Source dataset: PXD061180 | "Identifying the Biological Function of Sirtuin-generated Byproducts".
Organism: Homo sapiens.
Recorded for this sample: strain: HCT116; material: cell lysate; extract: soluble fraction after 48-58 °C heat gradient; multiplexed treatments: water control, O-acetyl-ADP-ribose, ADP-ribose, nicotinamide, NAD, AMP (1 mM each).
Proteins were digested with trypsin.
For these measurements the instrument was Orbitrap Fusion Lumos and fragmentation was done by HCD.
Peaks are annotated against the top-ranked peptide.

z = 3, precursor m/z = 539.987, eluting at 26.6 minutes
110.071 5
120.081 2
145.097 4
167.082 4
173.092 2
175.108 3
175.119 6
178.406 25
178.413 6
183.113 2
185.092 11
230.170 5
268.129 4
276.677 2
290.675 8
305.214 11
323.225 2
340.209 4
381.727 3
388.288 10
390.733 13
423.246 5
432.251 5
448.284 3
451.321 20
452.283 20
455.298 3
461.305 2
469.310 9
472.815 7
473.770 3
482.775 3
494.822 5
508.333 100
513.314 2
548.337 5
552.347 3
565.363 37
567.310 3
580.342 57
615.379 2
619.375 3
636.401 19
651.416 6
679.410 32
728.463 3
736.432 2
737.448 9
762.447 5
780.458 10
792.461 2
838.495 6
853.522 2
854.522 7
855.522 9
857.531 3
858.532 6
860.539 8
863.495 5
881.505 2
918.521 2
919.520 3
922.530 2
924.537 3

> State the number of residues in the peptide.
Residue count: 9.

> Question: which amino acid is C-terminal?
K (lysine).

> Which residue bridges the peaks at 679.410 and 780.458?
The observed gap, 101.048, agrees with the residue mass of threonine (T), 101.048.

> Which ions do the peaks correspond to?
* 451.321 = y1
* 565.363 = y2
* 636.401 = y3
* 737.448 = y4
* 838.495 = y5
* 452.283 = b1
* 580.342 = b2
* 679.410 = b3
* 780.458 = b4
* 881.505 = b5
* 548.337 = y2-NH3
* 619.375 = y3-NH3
* 762.447 = b4-H2O
* 863.495 = b5-H2O
* 552.347 = a2
* 651.416 = a3
* 145.097 = internal TA-CO
* 173.092 = internal TA
* 120.081 = immonium F
* 305.214 = whole tag

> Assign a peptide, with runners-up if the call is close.
[+304.2071]-FQVTTTANK[+304.2071]
Conf.: secure

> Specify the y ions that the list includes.
y1, y2, y3, y4 and y5.